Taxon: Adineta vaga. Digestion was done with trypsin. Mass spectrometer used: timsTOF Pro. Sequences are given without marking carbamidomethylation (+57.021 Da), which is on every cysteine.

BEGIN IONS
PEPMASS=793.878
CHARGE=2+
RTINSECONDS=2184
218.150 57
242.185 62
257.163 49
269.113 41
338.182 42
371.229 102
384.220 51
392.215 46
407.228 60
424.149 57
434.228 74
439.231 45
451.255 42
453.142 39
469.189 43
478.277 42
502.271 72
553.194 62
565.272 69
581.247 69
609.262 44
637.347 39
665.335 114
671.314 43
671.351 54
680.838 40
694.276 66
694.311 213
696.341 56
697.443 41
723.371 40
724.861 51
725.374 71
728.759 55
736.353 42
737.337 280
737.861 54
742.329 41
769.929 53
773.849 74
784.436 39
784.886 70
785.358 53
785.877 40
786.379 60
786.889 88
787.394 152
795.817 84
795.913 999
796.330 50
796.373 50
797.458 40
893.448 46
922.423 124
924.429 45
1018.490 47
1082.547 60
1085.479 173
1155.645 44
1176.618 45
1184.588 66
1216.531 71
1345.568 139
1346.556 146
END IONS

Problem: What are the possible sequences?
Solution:
1. IKEMYEVEMSEAK [0.99]

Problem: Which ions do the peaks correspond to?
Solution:
  218.15 y2
  242.19 b2
  371.23 b3
  434.23 y4
  502.27 b4
  565.27 y5
  665.34 b5
  694.31 y6
  737.34 y12^2
  785.36 precursor-NH3^2
  893.45 b7
  922.42 y8
  1085.48 y9
  1216.53 y10
  1345.57 y11

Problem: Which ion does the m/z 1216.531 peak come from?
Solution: It is y10 at m/z 1216.531: the last 10 residues (MYEVEMSEAK), charge 1+.

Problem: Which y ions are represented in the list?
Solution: y2, y4, y5, y6, y8, y9, y10, y11 and y12.